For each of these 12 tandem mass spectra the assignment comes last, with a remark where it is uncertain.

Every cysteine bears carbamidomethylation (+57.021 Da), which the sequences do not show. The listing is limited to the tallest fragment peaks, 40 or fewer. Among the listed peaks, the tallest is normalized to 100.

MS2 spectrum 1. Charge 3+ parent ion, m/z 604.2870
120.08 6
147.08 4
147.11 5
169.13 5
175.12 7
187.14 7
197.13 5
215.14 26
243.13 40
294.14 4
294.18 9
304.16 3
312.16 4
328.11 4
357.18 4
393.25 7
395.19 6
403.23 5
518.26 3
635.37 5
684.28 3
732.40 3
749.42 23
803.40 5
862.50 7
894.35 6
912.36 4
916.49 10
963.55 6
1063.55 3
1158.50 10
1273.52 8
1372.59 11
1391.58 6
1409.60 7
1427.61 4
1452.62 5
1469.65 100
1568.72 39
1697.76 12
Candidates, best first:
  LEVPVDTFPSGEDVER with a sodium ion in place of a proton (+21.982 Da); the site is not settled	highly likely, 90%
Taxon: Trichoplusia ni; Neutral mass: 1809.839 Da
Ions assigned: F immonium at 120.08, int. VP-CO at 169.13, y1 at 175.12, int. VP at 197.13, a2 at 215.14, b2 at 243.13, y2 at 304.16, y3 at 403.23, y4 at 518.26, y11 at 1273.52, y12 at 1372.59, y13-NH3 at 1452.62, y13 at 1469.65, y14 at 1568.72, y15 at 1697.76

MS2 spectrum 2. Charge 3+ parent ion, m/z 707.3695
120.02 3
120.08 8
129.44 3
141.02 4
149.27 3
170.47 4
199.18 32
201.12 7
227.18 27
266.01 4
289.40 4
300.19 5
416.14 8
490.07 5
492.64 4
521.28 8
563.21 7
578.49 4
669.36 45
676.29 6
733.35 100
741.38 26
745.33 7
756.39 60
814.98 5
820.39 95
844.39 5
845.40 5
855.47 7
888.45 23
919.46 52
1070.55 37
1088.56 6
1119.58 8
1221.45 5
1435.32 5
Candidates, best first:
  LLVN[Deamidated]GQDFISLVSPDNM[Oxidation]LK	highly likely, 90%
Formula: C94H154N22O31S; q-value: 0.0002; Taxon: Trichoplusia ni; Neutral mass: 2119.087 Da; Order taken from the database: V3-D7, P14-D15, N16-K19
Ions assigned: F immonium at 120.08, a2 at 199.18, int. IS at 201.12, b2 at 227.18, int. SLV at 300.19, int. N[Deamidated]GQD at 416.14, y4 at 521.28, y6-CH4SO at 669.36, y6 at 733.35, b7 at 741.38, y7-CH4SO at 756.39, y7 at 820.39, b8 at 888.45, y8 at 919.46, b10-H2O at 1070.55, b10 at 1088.56, y10 at 1119.58

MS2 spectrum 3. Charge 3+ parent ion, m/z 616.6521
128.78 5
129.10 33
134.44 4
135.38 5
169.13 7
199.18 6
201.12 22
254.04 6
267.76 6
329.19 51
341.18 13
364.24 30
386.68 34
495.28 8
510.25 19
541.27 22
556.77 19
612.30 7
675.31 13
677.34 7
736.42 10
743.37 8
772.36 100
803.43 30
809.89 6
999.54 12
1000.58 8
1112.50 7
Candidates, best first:
  LLHMLQPDKPGSSN[Deamidated]GPR	highly likely, 90%
Formula: C79H130N24O25S; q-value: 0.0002; Neutral mass: 1846.934 Da; Order taken from the database: L1-H3, L5-Q6, P7-K9, G11-N14, G15-R17
Ions assigned: a2 at 199.18, y3 at 329.19, int. PDK at 341.18, b3 at 364.24, y8++ at 386.68, b4 at 495.28, int. HMLQ at 510.25, y11++ at 556.77, y7 at 675.31, y13++ at 677.34, b6 at 736.42, y8 at 772.36

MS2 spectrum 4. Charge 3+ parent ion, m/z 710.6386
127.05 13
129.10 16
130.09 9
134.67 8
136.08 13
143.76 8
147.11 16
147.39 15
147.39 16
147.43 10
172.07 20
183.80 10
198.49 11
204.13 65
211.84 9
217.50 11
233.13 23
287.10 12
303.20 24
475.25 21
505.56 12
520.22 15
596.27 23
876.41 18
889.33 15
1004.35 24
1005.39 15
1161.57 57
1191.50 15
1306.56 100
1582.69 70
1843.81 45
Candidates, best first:
  GGGDGGFYLN[Deamidated]NRDDTDGDVGK	more likely than not, 80%
  GGGDGGFYLNN[Deamidated]RDDTDGDVGK	less likely, 10%
These differ only in where the modification sits.
Taxon: Trichoplusia ni; Neutral mass: 2128.894 Da
Ions assigned for the leading candidate: y1-H2O at 129.10, y1-NH3 at 130.09, Y immonium at 136.08, y1 at 147.11, b3 at 172.07, y2 at 204.13, b4 at 287.10, y3 at 303.20, y5 at 475.25, y11++ at 596.27, y11 at 1191.50, y12 at 1306.56, y14 at 1582.69, y17 at 1843.81

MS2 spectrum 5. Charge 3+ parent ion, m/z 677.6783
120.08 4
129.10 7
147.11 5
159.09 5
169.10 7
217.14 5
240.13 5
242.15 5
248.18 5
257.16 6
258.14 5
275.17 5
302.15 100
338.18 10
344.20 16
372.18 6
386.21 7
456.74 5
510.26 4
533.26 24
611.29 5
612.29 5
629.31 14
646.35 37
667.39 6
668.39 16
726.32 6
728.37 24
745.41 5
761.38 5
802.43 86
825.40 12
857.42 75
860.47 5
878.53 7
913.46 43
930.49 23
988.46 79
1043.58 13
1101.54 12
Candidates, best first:
  KQN[Deamidated]AWVEMLQGVLEEQK	highly likely, 95%
Formula: C89H143N23O29S; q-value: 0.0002; Taxon: Trichoplusia ni; Neutral mass: 2030.013 Da; Order taken from the database: K1-Q2, N3-W5
Ions assigned: y1-H2O at 129.10, y1 at 147.11, W immonium at 159.09, b2-NH3 at 240.13, int. LQ at 242.15, b2 at 257.16, y2-NH3 at 258.14, y2 at 275.17, a3 at 344.20, y3-H2O at 386.21, y8-H2O++ at 456.74, y4 at 533.26, b5-H2O at 611.29, b5 at 629.31, y5 at 646.35, b6 at 728.37, y6 at 745.41, y7 at 802.43, b7 at 857.42, y8-NH3 at 913.46, y8 at 930.49, b8 at 988.46, y9 at 1043.58, b9 at 1101.54

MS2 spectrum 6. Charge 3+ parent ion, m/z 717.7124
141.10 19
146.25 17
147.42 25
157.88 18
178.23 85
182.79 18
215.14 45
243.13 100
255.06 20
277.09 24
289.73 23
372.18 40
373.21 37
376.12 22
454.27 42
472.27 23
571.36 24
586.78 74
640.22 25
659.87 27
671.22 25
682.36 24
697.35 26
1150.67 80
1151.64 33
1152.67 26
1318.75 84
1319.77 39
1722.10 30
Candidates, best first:
  IEELAEM[Oxidation]PAPTAIHENIKK as its M+1 isotope	about even, 60%
Neutral mass: 2150.115 Da (M+1 peak)
Ions assigned: a2 at 215.14, b2 at 243.13, b3 at 372.18, y12++ at 659.87, y10 at 1150.67, y12 at 1318.75

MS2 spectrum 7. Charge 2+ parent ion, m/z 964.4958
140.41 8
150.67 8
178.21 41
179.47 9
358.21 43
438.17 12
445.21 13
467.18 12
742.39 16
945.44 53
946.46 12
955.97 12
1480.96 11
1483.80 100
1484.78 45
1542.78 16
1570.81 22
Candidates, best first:
  SATNAPVTLKPQNPEPNK with a sodium ion in place of a proton (+21.982 Da) (unlocalised)	about even, 40%
Neutral mass: 1926.977 Da
Ions assigned: y3 at 358.21, b5 at 445.21, y13++ at 742.39, y8 at 945.44, precursor-NH3++ at 955.97, y13 at 1483.80, b15 at 1570.81

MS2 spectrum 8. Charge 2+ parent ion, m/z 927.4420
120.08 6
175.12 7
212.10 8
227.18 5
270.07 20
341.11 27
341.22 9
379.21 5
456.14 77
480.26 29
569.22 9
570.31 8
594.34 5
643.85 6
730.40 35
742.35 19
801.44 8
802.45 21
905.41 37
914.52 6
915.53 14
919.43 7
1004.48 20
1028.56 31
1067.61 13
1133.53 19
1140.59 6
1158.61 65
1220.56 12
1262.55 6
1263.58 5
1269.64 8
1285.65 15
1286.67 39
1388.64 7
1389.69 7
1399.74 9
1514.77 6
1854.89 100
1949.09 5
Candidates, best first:
  D[Dehydrated]DGADIQENLAHITGFR	about even, 45%
  DD[Dehydrated]GADIQENLAHITGFR	about even, 45%
These differ only in where the modification sits.
Taxon: Trichoplusia ni; Neutral mass: 1852.869 Da
Ions assigned for the leading candidate: F immonium at 120.08, y1 at 175.12, b3 at 270.07, b4 at 341.11, y3 at 379.21, b5 at 456.14, y4 at 480.26, b6 at 569.22, y10-H2O++ at 570.31, y6 at 730.40, y7 at 801.44, y8 at 914.52, y9 at 1028.56, y10-NH3 at 1140.59, y11 at 1285.65

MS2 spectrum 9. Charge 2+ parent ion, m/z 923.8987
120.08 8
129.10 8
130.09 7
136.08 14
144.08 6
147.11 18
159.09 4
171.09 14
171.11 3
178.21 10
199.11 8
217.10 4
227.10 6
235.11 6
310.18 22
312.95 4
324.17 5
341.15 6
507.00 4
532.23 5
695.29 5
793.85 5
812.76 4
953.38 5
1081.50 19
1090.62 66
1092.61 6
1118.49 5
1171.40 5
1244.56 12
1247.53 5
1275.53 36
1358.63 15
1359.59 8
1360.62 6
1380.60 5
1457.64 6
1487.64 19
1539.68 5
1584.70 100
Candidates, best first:
  FDPENYSIWYAEYK, carrying a sodium ion in place of a proton (+21.982 Da) at an undetermined site	highly likely, 90%
Neutral mass: 1845.783 Da
Ions assigned: F immonium at 120.08, y1-H2O at 129.10, y1-NH3 at 130.09, Y immonium at 136.08, y1 at 147.11, W immonium at 159.09, int. PE-CO at 199.11, int. PE at 227.10, a2 at 235.11, y2 at 310.18, int. PEN at 341.15, y4 at 532.23, y5 at 695.29, y8 at 1081.50, y9 at 1244.56, y11 at 1487.64, y12 at 1584.70

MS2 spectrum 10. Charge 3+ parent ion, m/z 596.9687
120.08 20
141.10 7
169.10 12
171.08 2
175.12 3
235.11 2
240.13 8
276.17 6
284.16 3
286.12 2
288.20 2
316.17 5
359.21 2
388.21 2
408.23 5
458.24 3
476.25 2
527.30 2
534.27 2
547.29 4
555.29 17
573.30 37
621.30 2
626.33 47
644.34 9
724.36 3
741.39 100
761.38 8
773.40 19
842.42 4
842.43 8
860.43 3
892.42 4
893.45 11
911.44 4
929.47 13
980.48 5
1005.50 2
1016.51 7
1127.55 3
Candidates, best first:
  PAAPAFAFSSTPAPAETR	almost certain, 99%
Formula: C81H121N21O25; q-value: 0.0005; Taxon: Trichoplusia ni; Neutral mass: 1787.884 Da; Order taken from the database: P1-A2, P4-A5, A15-E16
Ions assigned: F immonium at 120.08, a2 at 141.10, b2 at 169.10, y1 at 175.12, int. FS at 235.11, b3 at 240.13, y2 at 276.17, int. PAF at 316.17, b5 at 408.23, y4-H2O at 458.24, y4 at 476.25, a6 at 527.30, int. PAFAF at 534.27, b6 at 555.29, y5 at 573.30, int. PAFAFS at 621.30, b7 at 626.33, y6 at 644.34, y7-NH3 at 724.36, y7 at 741.39, b8 at 773.40, b9-H2O at 842.42, y8 at 842.43, b9 at 860.43, y9 at 929.47, y10 at 1016.51, b12-H2O at 1127.55

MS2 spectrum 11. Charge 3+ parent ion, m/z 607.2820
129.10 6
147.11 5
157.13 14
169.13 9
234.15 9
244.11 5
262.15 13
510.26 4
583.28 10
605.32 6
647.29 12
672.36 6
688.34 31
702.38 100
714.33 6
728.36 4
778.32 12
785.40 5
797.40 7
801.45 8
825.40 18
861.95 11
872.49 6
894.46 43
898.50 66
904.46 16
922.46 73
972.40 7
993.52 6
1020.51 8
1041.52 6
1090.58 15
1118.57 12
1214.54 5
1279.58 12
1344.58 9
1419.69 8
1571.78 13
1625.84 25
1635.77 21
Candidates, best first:
  RM[Oxidation]LDDMHGLEELESK as its M+1 isotope	more likely than not, 75%
  RMLDDM[Oxidation]HGLEELESK as its M+1 isotope	less likely, 5%
These differ only in where the modification sits.
Neutral mass: 1818.824 Da (M+1 peak)
Ions assigned for the leading candidate: y1-H2O at 129.10, y1 at 147.11, y2 at 234.15, b5-CH4SO at 583.28, y5 at 605.32, b5 at 647.29, b6-CH4SO at 714.33, b6 at 778.32, y8 at 904.46, b8 at 972.40, y9 at 1041.52, b10 at 1214.54, b11-CH4SO at 1279.58

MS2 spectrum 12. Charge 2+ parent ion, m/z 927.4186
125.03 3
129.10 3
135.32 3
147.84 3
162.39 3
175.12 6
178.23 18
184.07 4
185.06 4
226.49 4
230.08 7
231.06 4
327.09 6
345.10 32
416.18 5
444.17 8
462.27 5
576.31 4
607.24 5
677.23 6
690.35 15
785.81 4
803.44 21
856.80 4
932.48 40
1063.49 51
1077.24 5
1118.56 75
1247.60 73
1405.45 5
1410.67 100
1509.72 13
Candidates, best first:
  DNN[Deamidated]VYEWELNNSSIR	about even, 50%
  DN[Deamidated]NVYEWELNNSSIR	about even, 45%
These differ only in where the modification sits.
Taxon: Trichoplusia ni; Neutral mass: 1852.823 Da
Ions assigned for the leading candidate: y1 at 175.12, b2 at 230.08, b3-H2O at 327.09, b3 at 345.10, a4 at 416.18, b4 at 444.17, y4 at 462.27, y5 at 576.31, b5 at 607.24, y6 at 690.35, y7 at 803.44, y8 at 932.48, y9 at 1118.56, y10 at 1247.60, y11 at 1410.67, y12 at 1509.72

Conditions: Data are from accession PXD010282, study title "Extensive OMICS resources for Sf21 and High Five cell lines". The study covers Spodoptera frugiperda and Trichoplusia ni. Proteolysis was carried out with trypsin. Fragments with a clear isotope pattern were recalculated as singly charged ions.